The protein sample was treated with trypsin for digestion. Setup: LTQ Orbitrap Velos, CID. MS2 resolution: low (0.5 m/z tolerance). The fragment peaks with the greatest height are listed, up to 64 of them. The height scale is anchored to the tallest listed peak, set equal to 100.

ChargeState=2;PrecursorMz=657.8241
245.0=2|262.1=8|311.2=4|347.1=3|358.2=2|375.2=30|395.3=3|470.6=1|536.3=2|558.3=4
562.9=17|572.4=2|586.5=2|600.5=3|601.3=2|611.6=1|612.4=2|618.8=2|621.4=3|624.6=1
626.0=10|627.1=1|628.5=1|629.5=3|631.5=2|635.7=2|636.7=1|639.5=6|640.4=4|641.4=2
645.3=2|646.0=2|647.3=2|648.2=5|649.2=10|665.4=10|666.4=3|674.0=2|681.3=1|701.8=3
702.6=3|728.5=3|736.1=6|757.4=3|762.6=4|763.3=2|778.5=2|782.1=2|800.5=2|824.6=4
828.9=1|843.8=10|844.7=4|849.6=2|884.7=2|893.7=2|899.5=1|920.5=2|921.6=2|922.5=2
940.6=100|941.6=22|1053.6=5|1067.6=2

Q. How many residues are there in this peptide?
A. 11 residues in total.

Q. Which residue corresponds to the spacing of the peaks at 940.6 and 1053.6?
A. The distance between the peaks is 113.0, which fits the residue mass of leucine or isoleucine (L/I), 113.1.

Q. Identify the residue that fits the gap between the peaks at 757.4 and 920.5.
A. A gap of 163.1 fits tyrosine (Y), residue mass 163.1.

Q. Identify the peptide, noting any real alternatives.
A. M(ox)NIPDGLYFTK
Confidence: 99%

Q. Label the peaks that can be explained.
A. 262.1 (b2); 347.1 (a3); 375.2 (b3); 395.3 (y3); 558.3 (y4); 649.2 (prec-H2O²⁺); 728.5 (y6); 757.4 (b7); 920.5 (b8); 940.6 (y8); 941.6 (y8 13C); 1053.6 (y9)

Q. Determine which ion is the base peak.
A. Identity of m/z 940.6: y8 - the last 8 residues (PDGLYFTK), charge 1+.

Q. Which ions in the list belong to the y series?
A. y3, y4, y6, y8 and y9.

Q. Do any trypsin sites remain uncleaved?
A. None present.